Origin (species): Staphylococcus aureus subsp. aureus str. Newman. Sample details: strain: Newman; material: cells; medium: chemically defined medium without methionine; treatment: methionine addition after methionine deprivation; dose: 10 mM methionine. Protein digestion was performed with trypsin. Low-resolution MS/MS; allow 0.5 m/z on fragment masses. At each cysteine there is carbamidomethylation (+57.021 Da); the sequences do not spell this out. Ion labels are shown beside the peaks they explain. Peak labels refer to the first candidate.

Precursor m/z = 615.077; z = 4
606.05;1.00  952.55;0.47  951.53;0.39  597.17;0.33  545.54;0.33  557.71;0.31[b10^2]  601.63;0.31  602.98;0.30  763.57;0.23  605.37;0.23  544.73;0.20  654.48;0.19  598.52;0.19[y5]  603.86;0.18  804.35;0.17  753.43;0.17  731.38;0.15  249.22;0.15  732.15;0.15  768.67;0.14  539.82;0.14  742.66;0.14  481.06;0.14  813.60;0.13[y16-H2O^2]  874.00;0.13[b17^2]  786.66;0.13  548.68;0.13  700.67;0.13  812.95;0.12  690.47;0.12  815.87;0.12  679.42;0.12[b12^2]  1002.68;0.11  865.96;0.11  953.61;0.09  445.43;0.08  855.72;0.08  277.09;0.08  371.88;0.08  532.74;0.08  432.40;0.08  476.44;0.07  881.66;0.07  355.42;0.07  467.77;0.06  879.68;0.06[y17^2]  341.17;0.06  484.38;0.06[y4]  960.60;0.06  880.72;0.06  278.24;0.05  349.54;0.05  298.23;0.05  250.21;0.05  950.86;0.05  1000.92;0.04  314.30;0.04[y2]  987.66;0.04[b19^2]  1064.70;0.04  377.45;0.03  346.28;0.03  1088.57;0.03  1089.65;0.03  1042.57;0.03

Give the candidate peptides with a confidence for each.
K(+8)LAHEINADLIMSGTSGLNAVER(+10)
Estimated probability: 99%

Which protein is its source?
Putative universal stress protein SAV1710 (SAV1710, Q99TF3), residues 99 to 121.

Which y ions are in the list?
y2, y4, y5 and y17.